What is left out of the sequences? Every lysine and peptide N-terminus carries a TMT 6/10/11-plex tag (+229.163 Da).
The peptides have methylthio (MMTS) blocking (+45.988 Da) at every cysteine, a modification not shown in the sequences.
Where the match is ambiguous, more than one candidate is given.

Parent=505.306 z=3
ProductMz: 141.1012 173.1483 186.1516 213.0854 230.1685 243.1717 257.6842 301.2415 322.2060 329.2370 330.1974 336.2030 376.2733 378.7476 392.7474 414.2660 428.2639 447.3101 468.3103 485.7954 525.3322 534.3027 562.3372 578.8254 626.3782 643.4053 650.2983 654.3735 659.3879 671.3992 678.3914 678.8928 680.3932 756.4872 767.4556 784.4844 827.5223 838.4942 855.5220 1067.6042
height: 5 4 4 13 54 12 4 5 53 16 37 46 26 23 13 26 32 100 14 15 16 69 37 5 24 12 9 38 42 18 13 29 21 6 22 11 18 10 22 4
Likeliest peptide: VRGELAPDAK [secure]
Chemical formula: C61[13C]8H118N16[15N]2O19
Calculated mass: 1512.9030 Da
Explained intensity: 75%
Bond coverage: 8 of 9
Taxon: Rattus norvegicus
Residues whose order the peaks leave open: G3-E4
Labelled peaks: 213.0854 [int(PD)], 230.1685 [cleaved tag], 243.1717 [b2²⁺], 301.2415 [a1], 329.2370 [b1], 330.1974 [y4²⁺], 336.2030 [b4²⁺], 376.2733 [y1], 392.7474 [b5²⁺], 428.2639 [b6²⁺], 447.3101 [y2], 468.3103 [b2-NH3], 525.3322 [b3-NH3], 534.3027 [b8²⁺], 562.3372 [y3], 643.4053 [a4], 654.3735 [b4-NH3], 659.3879 [y4], 671.3992 [b4], 756.4872 [a5], 767.4556 [b5-NH3], 784.4844 [b5], 827.5223 [a6], 838.4942 [b6-NH3], 855.5220 [b6], 1067.6042 [b8]

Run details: The study's record names Mus musculus and Rattus norvegicus. The protease here was trypsin. Acquired on Q Exactive HF.